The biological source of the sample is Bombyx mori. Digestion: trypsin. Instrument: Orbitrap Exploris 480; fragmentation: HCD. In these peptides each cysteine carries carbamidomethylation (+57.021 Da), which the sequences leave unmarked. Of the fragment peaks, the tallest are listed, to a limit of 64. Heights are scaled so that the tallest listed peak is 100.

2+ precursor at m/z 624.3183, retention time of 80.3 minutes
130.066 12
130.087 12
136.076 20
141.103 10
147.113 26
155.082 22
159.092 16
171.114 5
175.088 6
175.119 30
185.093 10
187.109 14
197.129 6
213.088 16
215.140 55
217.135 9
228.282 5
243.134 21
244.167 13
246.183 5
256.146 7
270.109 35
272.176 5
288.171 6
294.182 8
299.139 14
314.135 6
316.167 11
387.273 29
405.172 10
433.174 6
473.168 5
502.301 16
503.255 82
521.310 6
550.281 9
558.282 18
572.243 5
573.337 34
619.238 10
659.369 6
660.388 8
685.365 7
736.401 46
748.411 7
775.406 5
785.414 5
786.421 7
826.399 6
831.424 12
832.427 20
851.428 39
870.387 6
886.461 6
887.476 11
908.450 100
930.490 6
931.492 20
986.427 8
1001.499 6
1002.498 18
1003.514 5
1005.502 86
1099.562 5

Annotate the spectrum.
m/z 175.119: y1 +R
m/z 387.273: y3 +LV
m/z 502.301: y4 +D
m/z 573.337: y5 +A
m/z 736.401: y6 +Y
m/z 851.428: y7 +D
m/z 908.450: y8 +G
m/z 1005.502: y9 +P
m/z 503.255: y9^2
m/z 243.134: b2 +LE
m/z 215.140: a2
m/z 155.082: internal-PG
m/z 270.109: internal-PGD
m/z 433.174: internal-PGDY
m/z 619.238: internal-PGDYAD
m/z 136.076: Y immonium

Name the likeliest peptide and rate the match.
1) LEPGDYADLVR [0.99]

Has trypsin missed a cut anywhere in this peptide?
No missed cleavages.

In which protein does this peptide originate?
TOG domain-containing protein (A0A8R2C6M2), residues 319 to 329.

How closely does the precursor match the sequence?
Theoretical m/z = 624.3170, thus error = +2.1 ppm.

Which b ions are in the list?
b2.